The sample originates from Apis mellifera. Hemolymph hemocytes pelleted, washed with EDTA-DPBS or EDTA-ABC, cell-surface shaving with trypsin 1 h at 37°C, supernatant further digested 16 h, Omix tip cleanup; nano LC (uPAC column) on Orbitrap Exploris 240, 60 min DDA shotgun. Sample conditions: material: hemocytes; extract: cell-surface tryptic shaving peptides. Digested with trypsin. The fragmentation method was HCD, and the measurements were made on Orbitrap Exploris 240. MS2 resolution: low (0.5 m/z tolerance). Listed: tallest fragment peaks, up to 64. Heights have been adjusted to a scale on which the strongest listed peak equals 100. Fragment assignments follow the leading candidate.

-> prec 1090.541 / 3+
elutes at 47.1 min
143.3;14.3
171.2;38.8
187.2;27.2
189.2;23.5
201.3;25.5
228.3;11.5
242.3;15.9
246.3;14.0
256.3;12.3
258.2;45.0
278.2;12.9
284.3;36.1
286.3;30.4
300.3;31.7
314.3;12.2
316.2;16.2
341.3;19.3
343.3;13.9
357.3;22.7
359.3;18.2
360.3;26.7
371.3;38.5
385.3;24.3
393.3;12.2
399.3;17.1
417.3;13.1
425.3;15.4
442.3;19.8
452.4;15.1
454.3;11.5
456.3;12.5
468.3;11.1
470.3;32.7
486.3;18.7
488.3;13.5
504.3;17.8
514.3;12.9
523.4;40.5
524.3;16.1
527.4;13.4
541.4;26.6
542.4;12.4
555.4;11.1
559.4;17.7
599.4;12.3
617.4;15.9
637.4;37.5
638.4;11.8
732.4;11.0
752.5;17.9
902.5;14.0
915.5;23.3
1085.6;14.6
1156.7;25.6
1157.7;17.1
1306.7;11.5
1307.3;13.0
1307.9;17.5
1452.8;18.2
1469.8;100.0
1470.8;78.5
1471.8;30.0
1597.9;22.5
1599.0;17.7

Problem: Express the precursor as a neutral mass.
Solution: The neutral mass is 3268.601 Da, from (m/z − 1.00728) × 3.

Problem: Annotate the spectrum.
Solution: 246.3 -> y2 | 360.3 -> y3 | 523.4 -> y4 | 637.4 -> y5 | 752.5 -> y6 | 915.5 -> y7 | 1085.6 -> y9 | 1156.7 -> y10 | 1469.8 -> y13 | 1597.9 -> y14 | 1306.7 -> y24^2 | 189.2 -> b2 | 359.3 -> b4 | 488.3 -> b5 | 559.4 -> b6 | 228.3 -> y2-H2O | 343.3 -> y3-NH3 | 1452.8 -> y13-NH3 | 284.3 -> b3-H2O | 341.3 -> b4-H2O | 470.3 -> b5-H2O | 541.4 -> b6-H2O | 524.3 -> y4 13C | 542.4 -> b6-H2O 13C | 638.4 -> y5 13C | 1157.7 -> y10 13C | 1470.8 -> y13 13C | 1599.0 -> y14 13C

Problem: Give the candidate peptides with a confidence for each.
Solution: STLGEAVGLDISTDEALKPTDAGIYDNYNVK
Confidence in the match: 99%
Other candidates: none

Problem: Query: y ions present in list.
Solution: y2, y3, y4, y5, y6, y7, y9, y10, y13, y14 and y24.

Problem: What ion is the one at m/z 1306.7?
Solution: m/z: 1306.7 | Ion: y24^2 | Description: the last 24 residues (GLDISTDEALKPTDAGIYDNYNVK), charge 2+

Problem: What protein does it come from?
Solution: T-complex protein 1 subunit zeta (LOC551295, A0A7M7ML72), residues 471 to 501.

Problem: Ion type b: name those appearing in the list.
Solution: b2, b4, b5 and b6.